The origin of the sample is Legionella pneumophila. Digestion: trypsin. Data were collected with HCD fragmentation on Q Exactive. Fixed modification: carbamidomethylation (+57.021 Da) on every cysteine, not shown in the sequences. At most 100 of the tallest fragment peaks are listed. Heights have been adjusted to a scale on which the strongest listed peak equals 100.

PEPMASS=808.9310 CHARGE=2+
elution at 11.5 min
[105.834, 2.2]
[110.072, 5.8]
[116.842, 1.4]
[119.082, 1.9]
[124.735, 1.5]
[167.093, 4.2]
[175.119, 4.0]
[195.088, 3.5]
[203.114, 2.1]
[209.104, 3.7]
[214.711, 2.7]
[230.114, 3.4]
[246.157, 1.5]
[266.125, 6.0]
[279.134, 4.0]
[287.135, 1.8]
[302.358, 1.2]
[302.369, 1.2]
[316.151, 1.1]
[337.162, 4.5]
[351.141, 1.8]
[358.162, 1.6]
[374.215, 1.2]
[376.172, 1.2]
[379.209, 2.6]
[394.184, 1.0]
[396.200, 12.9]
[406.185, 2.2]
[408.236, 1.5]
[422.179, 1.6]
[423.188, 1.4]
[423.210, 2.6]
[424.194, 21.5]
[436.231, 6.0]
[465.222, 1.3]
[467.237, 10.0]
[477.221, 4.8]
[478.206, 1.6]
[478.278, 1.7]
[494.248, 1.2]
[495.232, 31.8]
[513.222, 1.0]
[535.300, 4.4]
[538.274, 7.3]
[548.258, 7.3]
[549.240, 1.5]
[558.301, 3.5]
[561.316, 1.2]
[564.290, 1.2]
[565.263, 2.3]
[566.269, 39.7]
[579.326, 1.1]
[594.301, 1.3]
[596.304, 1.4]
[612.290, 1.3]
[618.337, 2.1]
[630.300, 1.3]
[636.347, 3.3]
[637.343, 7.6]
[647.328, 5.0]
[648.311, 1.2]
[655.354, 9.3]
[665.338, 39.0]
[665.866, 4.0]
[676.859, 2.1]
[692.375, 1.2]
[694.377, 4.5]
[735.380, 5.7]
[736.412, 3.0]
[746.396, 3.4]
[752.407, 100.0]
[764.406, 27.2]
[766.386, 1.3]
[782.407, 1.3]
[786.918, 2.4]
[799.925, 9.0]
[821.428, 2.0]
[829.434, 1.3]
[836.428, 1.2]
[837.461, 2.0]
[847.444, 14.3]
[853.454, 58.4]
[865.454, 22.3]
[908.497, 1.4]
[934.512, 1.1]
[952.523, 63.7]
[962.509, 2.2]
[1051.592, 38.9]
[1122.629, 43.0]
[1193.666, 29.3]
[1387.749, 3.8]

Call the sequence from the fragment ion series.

The precursor is at m/z 808.9310, its charge is 2+, and its neutral mass is 1615.847 Da.

The y ladder begins at 19.018 (water plus a proton) and is read from the C-terminus:
y1 175.119: +156.101 = R
y2 246.157: +71.038 = A
y3 374.215: +128.058 = Q
y5 558.301: +184.086 = a gap that may be P + S (this step gives no order)
y6 655.354: +97.053 = P
y7 752.407: +97.053 = P
y8 853.454: +101.047 = T
y9 952.523: +99.069 = V
y10 1051.592: +99.069 = V
y11 1122.629: +71.037 = A
y12 1193.666: +71.037 = A
y14 1387.749: +194.083 = a gap that may be G + H (this step gives no order)
Delta mass, final y ion to intact peptide (MH+): 229.11 = a gap that may be Q + T (this step gives no order)

b series, read from the N-terminus, beginning at a proton (1.007):
b2 230.114: +229.107 = a gap that may be Q + T (this step gives no order)
b3 287.135: +57.021 = G
b4 424.194: +137.059 = H
b5 495.232: +71.038 = A
b6 566.269: +71.037 = A
b7 665.338: +99.069 = V
b8 764.406: +99.068 = V
b9 865.454: +101.048 = T
b10 962.509: +97.055 = P

These singly charged ions give only part of the sequence: <229.107>GHAAVVTPP<184.086>QAR.

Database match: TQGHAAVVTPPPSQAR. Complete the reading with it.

229.107 = TQ (calculated 229.106)
184.086 = PS (calculated 184.085)
Total: 1615.843 Da calculated, 1615.847 Da from the precursor.

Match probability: 99%
Peak annotations:
- y1, 175.12
- y2, 246.16
- y3, 374.22
- y5, 558.30
- y6, 655.35
- y7, 752.41
- y8, 853.45
- y9, 952.52
- y10, 1051.59
- y11, 1122.63
- y12, 1193.67
- y13^2+, 665.87
- y14, 1387.75
- y14^2+, 694.38
- b2, 230.11
- b3, 287.14
- b4, 424.19
- b5, 495.23
- b6, 566.27
- b7, 665.34
- b8, 764.41
- b9, 865.45
- b10, 962.51
- y6-18, 637.34
- y7-17, 735.38
- y8-17, 836.43
- y9-18, 934.51
- b4-18, 406.19
- b5-18, 477.22
- b5-17, 478.21
- b6-18, 548.26
- b6-17, 549.24
- b7-18, 647.33
- b7-17, 648.31
- b8-18, 746.40
- b9-18, 847.44
- a4, 396.20
- a5, 467.24
- a6, 538.27
- a8, 736.41
- a9, 837.46
- p-18^2+, 799.93
- int. GH-28, 167.09
- int. GH, 195.09
- int. HA, 209.10
- int. GHA, 266.13
- int. GHAA, 337.16
- int. HAAV, 379.21
- int. QGHA, 394.18
- imm. H, 110.07